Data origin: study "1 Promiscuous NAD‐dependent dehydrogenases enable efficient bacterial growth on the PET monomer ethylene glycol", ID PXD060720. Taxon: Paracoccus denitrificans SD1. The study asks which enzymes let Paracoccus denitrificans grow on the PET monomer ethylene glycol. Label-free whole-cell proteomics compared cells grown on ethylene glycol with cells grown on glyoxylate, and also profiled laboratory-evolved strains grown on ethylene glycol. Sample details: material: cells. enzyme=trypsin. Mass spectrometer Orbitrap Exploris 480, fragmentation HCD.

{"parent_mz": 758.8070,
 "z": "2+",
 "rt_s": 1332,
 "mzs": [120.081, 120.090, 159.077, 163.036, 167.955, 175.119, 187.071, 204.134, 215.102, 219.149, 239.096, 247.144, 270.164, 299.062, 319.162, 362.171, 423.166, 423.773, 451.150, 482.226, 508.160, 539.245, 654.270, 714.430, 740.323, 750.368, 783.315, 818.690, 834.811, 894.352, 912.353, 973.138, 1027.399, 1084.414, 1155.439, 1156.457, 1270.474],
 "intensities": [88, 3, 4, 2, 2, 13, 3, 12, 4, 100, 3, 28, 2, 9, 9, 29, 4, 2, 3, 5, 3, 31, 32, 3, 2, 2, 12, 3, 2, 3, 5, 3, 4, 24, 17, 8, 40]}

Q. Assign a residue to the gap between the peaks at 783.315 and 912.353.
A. Between the peaks lies a gap of 129.038, matching glutamate (E), for which the residue mass is 129.043.

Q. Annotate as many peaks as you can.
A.
a2: 219.15
immonium F: 120.08
y12: 1270.47
y6: 654.27
y5: 539.25
b3: 362.17
b2: 247.14
y10: 1084.41
y11: 1155.44
y2: 204.13
y7: 783.32
y3: 319.16
y8: 912.35
y4: 482.23
y9: 1027.40
internal DA-CO: 159.08
internal VD: 215.10
y8-H2O: 894.35
internal DA: 187.07

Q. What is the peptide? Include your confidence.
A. FVDAGDEEDGYDGK (very high, 99%)

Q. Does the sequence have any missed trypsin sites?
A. None were missed.

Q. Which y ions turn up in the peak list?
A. y2, y3, y4, y5, y6, y7, y8, y9, y10, y11 and y12.

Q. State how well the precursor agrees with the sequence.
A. The computed m/z is 758.8074; the error is therefore -0.5 ppm.

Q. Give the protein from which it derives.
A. Outer membrane porin (Pden_2763, A1B5Q3), residues 290 to 303.